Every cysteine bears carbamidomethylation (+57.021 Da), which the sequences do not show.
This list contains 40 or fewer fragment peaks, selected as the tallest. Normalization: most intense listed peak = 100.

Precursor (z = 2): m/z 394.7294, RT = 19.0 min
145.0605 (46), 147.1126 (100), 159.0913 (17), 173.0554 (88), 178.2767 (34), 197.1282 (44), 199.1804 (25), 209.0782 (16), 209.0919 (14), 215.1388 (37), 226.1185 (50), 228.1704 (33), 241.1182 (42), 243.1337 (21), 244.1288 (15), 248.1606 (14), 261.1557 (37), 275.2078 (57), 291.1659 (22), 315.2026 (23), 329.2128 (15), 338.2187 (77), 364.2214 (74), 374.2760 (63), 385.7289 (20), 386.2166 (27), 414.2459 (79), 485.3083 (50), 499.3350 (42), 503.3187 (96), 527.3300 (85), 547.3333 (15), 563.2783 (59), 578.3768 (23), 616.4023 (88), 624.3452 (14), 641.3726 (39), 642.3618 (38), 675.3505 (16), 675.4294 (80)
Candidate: DGILDKK
How sure: tentative
Next best: IGDLDKK [doubtful]
Observed mass: 787.444 Da
Explained peaks, taking the likeliest candidate: a2 145.06 | y1 147.11 | b2 173.06 | y2 275.21 | prec-NH3^2 386.22 | y4-H2O 485.31 | y4 503.32 | y5 616.40

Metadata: Species in the dataset: Homo sapiens and Mus musculus. Sample details: genotype: JMJD5 wild type. The digesting enzyme was trypsin. Instrument used: Orbitrap Fusion Lumos. Fragmentation used: HCD.